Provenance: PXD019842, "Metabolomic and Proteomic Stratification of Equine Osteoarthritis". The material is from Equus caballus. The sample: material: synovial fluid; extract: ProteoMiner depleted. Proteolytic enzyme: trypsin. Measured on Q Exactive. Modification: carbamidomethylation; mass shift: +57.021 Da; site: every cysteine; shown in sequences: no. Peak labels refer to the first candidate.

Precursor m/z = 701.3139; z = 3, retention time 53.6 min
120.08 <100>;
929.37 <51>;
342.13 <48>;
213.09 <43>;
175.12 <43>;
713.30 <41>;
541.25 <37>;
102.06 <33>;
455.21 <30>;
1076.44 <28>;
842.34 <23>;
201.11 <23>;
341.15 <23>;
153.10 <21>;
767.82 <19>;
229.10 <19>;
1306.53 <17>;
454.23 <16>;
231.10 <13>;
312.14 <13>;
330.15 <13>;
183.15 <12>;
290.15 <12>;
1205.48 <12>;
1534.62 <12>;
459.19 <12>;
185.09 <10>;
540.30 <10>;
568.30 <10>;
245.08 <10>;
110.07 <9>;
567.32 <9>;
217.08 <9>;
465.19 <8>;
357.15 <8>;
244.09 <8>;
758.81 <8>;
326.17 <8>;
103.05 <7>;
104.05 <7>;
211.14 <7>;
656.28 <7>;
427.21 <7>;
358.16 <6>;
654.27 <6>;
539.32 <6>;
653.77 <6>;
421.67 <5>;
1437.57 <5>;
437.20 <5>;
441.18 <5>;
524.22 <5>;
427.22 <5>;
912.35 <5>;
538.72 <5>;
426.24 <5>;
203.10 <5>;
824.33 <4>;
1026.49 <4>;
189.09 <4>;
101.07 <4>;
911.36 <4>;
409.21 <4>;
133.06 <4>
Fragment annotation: 102.06 (imm. E), 104.05 (imm. M), 110.07 (imm. H), 120.08 (imm. F), 175.12 (y1+), 183.15 (a2+), 185.09 (internal PD-CO), 189.09 (internal SE-CO), 201.11 (internal PM-CO), 203.10 (internal TE-CO), 211.14 (b2+), 213.09 (internal PD), 217.08 (internal SE), 229.10 (internal PM), 231.10 (internal TE), 245.08 (internal DQ[Deamidated]), 290.15 (y2+), 312.14 (internal PMT-H2O), 326.17 (b3+), 330.15 (internal PMT), 342.13 (internal PDQ[Deamidated]), 357.15 (y6++), 358.16 (internal DQ[Deamidated]L), 421.67 (y7++), 427.21 (y3+), 427.22 (a4+), 437.20 (b4-H2O+), 455.21 (b4+), 459.19 (internal PMTE), 465.19 (y8++), 524.22 (y4-NH3+), 538.72 (y9++), 540.30 (a5+), 541.25 (y4+), 568.30 (b5+), 653.77 (y11++), 654.27 (y11++ 13C), 656.28 (y5+), 713.30 (y6+), 758.81 (y13-H2O++), 767.82 (y13++), 824.33 (y7-H2O+), 842.34 (y7+), 911.36 (y8-H2O+), 912.35 (y8-NH3+), 929.37 (y8+), 1026.49 (b9+), 1076.44 (y9+), 1205.48 (y10+), 1306.53 (y11+), 1437.57 (y12+), 1534.62 (y13+)
Peptide: LPDQ[Deamidated]LPMTEFSEGDNHDR (0.75); alternatively LPDQLPMTEFSEGDNHDR at M+1 (0.20)
Deamidation and a 13C precursor both add about 1 Da.
From protein: Clusterin (CLU, Q29482) | Location: 265-282 | Precursor neutral mass: 2100.920 Da